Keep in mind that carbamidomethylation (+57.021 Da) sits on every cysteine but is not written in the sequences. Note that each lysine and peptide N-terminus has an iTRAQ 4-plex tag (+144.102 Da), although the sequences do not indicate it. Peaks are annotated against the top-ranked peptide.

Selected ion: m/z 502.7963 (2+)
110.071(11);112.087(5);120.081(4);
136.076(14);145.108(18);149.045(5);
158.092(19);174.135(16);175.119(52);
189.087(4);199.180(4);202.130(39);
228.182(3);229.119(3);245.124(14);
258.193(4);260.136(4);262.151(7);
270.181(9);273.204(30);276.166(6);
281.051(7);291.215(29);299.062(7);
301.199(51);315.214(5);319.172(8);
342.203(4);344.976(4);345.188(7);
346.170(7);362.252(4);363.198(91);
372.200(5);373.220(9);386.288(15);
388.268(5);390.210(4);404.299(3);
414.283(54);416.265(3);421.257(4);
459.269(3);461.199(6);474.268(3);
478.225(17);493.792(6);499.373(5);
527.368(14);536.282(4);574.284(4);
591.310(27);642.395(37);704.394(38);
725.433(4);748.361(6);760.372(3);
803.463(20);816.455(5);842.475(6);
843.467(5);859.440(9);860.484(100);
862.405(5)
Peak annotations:
- 363.198: y3
- 414.283: b3
- 175.119: y1
- 301.199: b2
- 202.130: b1
- 704.394: y6
- 642.395: b5
- 273.204: a2
- 591.310: y5
- 803.463: y7
- 158.092: y1-17
- 145.108: intact tag
- 478.225: y4
- 174.135: a1
- 386.288: a3
- 245.124: y2-17
- 527.368: b4
- 262.151: y2
- 346.170: y3-17
- 345.188: y3-18
- 461.199: y4-17
- 493.792: p-18^2+
- 112.087: imm R-17
- 499.373: a4
- 189.087: int. TS
- 342.203: int. LLD
- 725.433: b6-18
- 574.284: y5-17
- 229.119: int. LD
Rank 1: GVLLDTSR
Confidence: firm, 99%
Calculated mass: 1003.5784 Da; Mass error: -0.3 ppm; Backbone bonds with an ion: 7 of 7; Organism: Mus musculus; Precursor neutral mass: 1003.578 Da

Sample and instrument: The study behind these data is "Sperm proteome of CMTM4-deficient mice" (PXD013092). Source organism: Mus musculus. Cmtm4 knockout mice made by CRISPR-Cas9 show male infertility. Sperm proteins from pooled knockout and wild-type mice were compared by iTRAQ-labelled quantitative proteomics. Conditions of this sample: material: sperm; itraq mix: Cmtm4 knockout and wild type. Digestion of the proteins employed trypsin. Mass spectrometer: Q Exactive.